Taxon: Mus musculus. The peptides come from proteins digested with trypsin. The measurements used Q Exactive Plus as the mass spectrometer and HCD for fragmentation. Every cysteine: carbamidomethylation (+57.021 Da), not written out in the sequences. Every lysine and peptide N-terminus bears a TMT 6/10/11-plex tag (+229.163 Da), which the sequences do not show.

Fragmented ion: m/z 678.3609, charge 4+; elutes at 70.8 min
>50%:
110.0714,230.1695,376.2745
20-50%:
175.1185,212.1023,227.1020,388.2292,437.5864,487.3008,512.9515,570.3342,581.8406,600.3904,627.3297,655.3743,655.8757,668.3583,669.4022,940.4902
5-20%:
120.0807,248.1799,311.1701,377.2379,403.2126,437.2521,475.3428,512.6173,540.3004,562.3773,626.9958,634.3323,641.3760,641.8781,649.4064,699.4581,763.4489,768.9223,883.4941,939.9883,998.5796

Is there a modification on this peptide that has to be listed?
Yes, modified as follows: oxidation on M14.

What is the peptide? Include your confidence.
FYQHKFPEVEDVVM(ox)VNVR
Est. probability: 99%
Also possible: none in contention

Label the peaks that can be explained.
110.0714 [immonium H] | 120.0807 [immonium F] | 175.1185 [y1+] | 230.1695 [tag ion] | 377.2379 [b1+] | 388.2292 [y3+] | 403.2126 [b4++] | 437.2521 [b6+++] | 487.3008 [y4+] | 512.6173 [b8+++] | 512.9515 [b8+++ 13C] | 540.3004 [b2+] | 570.3342 [y5-CH4SO+] | 581.8406 [b5++] | 626.9958 [b11+++] | 634.3323 [y5+] | 655.3743 [b6++] | 655.8757 [b6++ 13C] | 668.3583 [b3+] | 669.4022 [y6-CH4SO+] | 883.4941 [y8-CH4SO+] | 939.9883 [b11++]

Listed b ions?
b1, b2, b3, b4, b5, b6, b8 and b11.

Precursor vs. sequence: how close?
Computed m/z 678.3661, giving -7.7 ppm error.